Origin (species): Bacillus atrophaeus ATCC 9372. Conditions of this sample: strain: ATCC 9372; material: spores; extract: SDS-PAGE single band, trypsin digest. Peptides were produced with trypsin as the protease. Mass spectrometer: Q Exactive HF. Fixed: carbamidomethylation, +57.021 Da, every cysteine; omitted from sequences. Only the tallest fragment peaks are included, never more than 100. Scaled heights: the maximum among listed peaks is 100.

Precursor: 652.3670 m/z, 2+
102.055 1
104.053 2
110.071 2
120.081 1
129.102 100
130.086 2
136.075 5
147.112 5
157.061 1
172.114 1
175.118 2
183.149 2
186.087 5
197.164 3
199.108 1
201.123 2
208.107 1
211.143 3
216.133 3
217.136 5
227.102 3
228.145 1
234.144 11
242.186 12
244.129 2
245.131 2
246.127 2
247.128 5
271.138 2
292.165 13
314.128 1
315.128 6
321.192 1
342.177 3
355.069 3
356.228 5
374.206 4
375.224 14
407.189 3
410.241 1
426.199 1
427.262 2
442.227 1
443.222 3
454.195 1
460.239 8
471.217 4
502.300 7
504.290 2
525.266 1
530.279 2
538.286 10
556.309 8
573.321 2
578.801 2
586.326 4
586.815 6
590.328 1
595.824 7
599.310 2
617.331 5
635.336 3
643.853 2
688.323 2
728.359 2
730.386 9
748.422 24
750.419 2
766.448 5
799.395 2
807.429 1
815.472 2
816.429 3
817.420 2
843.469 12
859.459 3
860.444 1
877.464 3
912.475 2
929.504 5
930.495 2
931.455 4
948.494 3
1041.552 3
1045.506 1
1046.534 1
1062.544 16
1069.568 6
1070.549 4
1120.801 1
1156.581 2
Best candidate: LKNAEPIYKDL
Estimated confidence: 99%
Calculated monoisotopic mass: 1302.7184 Da; Explained intensity: 38%; Bonds covered: 9 of 10; Species: Bacillus atrophaeus; Observed mass: 1302.719 Da; Order not shown by the fragments: P6-I7
Interpreted peaks: 247.128 (y2); 375.224 (y3); 538.286 (y4); 748.422 (y6); 877.464 (y7); 948.494 (y8); 1062.544 (y9); 595.824 (y10++); 242.186 (b2); 356.228 (b3); 427.262 (b4); 556.309 (b5); 766.448 (b7); 929.504 (b8); 586.815 (b10++); 859.459 (y7-H2O); 860.444 (y7-NH3); 930.495 (y8-H2O); 1045.506 (y9-NH3); 410.241 (b4-NH3); 912.475 (b8-NH3); 643.853 (precursor-NH3++); 315.128 (internal-NAE); 374.206 (internal-PIY); 407.189 (internal-YKD); 443.222 (internal-KNAE); 502.300 (internal-PIYK); 617.331 (internal-PIYKD); 102.055 (E immonium); 136.075 (Y immonium)
Likely interfering peptide: ARLYPELPESK [z=2] - 147.112 (y1); 228.145 (b2); 234.144 (y2); 460.239 (y4); 504.290 (b4); 573.321 (y5); 730.386 (b6); 843.469 (b7); 1069.568 (b9)